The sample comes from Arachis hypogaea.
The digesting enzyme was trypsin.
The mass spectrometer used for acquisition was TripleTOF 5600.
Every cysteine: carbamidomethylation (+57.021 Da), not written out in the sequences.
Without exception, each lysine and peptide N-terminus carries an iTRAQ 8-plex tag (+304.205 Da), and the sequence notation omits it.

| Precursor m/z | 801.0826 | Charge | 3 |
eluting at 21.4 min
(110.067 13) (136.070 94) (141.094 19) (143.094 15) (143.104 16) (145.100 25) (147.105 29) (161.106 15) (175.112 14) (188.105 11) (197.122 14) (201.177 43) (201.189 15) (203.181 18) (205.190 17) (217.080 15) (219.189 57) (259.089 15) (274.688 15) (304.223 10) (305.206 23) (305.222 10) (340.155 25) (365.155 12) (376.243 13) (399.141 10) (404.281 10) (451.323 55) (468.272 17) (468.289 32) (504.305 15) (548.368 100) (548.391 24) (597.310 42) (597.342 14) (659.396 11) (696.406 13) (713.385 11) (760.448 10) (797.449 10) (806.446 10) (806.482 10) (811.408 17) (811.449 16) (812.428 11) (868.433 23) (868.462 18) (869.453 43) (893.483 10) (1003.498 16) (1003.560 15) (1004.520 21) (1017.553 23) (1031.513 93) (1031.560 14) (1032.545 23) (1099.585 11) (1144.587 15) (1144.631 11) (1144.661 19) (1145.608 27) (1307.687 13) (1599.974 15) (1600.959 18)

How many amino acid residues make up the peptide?
Residue count: 15.

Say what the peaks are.
451.32 y1 +K
548.37 y2 +P
274.69 y2++
806.45 y4 +EE
893.48 y5 +S
468.27 b1 +Y
597.31 b2 +E
811.41 b4 +VD
868.43 b5 +G
1144.59 b7 +YI
659.40 y3-H2O

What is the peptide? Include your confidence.
1) YEVDGYIYNSSEEPK (confidence 99%)

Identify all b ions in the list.
b1, b2, b4, b5 and b7.